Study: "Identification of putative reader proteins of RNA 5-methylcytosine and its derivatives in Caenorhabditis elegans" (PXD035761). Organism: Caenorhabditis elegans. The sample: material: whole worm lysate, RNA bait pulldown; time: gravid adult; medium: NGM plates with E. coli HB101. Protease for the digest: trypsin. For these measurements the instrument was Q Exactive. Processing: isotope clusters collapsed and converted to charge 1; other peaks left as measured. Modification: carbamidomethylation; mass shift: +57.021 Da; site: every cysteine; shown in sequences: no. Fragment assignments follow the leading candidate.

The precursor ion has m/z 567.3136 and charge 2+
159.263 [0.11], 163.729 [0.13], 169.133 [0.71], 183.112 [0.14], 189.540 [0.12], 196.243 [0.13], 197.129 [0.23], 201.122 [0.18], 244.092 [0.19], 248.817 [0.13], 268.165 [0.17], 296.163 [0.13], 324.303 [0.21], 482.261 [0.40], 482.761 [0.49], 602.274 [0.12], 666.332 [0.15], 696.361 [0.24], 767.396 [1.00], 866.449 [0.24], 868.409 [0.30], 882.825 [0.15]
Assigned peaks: 696.36 y6, 767.40 y7 +A, 866.45 y8 +V, 482.26 y9++ +P, 268.17 b3 +LGP, 296.16 y5-H2O++, 482.76 y9++ iso1
ID: LGPVASYLADK, probable
Elemental formula: C52H84N12O16
Calculated monoisotopic mass: 1132.6128 Da
Precursor error: -0.2 ppm
Matched intensity: 47%
Bonds covered: 4 of 10
Order not fixed by the main ion series: L1-G2, S6-K11